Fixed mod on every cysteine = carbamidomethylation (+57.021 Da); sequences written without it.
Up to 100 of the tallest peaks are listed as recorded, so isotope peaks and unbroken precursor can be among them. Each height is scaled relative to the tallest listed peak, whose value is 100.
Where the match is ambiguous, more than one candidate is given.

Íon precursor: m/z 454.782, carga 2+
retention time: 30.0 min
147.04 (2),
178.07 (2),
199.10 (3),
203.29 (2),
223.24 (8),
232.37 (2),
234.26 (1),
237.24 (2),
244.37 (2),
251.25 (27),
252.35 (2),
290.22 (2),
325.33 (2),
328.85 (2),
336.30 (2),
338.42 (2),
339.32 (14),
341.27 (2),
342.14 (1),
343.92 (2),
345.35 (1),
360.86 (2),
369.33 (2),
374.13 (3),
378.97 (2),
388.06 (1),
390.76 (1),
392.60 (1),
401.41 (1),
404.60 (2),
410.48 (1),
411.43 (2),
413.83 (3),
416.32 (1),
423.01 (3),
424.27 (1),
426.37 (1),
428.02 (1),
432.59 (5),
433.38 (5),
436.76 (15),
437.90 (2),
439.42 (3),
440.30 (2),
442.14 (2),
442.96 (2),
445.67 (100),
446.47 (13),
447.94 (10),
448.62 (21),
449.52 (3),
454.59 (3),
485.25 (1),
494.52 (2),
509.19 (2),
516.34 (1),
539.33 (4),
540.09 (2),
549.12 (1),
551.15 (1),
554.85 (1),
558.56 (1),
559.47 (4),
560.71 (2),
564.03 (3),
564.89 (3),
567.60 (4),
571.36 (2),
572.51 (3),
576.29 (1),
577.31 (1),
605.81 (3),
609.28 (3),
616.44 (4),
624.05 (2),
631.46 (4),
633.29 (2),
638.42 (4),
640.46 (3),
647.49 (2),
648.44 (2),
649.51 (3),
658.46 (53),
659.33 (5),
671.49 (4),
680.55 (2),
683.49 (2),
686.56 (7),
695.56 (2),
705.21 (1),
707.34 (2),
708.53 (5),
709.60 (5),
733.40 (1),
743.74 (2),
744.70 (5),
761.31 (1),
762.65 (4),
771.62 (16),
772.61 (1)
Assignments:
y6: 658.46
y7 +L: 771.62
b2 +HL: 251.25
b6: 649.51
b7 +I: 762.65
y6-H2O: 640.46
b6-H2O: 631.46
a2: 223.24
prec-H2O++: 445.67
y6 iso1: 659.33
y7 iso1: 772.61
Proposed peptide: HLSLPTIK, probable
Mods: none
Formula: C42H73N11O11
Calculated mass: 907.5491 Da
Intensity explained: 46%
Cleavages seen: 4 of 7
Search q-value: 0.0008
Order not shown by the fragments: S3-T6

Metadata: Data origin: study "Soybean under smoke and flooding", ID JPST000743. Sample conditions: organism: Glycine max. The protein sample was treated with trypsin for digestion. For these measurements the instrument was LTQ Orbitrap. MS2 resolution: low (0.5 m/z tolerance).